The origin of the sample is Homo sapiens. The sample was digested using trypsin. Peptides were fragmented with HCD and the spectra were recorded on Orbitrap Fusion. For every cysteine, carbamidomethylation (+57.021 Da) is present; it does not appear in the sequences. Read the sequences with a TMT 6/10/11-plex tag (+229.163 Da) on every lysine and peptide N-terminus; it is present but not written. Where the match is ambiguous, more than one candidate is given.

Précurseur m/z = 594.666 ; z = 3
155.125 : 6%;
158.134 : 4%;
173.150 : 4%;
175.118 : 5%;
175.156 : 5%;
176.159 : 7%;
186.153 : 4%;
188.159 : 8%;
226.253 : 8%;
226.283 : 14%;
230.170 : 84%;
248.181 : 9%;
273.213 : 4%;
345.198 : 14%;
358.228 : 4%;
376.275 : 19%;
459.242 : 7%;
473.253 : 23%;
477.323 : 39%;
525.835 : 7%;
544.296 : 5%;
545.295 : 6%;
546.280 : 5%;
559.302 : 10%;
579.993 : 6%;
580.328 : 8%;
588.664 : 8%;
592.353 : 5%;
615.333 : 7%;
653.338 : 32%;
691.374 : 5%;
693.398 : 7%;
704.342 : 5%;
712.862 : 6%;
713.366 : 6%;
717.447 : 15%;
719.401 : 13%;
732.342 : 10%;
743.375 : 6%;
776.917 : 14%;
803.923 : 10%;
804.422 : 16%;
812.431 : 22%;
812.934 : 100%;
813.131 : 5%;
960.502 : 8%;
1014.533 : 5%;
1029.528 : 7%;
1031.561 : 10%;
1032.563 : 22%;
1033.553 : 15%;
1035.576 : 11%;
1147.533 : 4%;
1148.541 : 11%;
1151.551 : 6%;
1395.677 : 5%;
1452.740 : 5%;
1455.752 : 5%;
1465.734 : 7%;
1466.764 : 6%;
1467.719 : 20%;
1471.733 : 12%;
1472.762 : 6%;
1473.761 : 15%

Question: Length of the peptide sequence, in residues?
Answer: Residue count: 10.

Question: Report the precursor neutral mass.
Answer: 1780.976 Da = 3 × (m/z − 1.00728).

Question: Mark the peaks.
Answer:
- y1+, 376.275
- y2+, 477.323
- y3+, 592.353
- y4+, 693.398
- y5++, 525.835
- y9++, 719.401
- b1+, 345.198
- b2+, 459.242
- b3+, 546.280
- b5+, 732.342
- b6++, 545.295
- b8++, 653.338
- a5+, 704.342
- prec-H2O+++, 588.664
- cleaved tag, 230.170

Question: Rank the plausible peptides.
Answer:
- DNSGEKTDTK - secure

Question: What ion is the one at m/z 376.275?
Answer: The peak at m/z 376.275 comes from y1+, that is, the last residue (K), charge 1+.

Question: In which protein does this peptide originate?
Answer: Histone deacetylase 2 (HDAC2, Q92769), residues 469 to 478.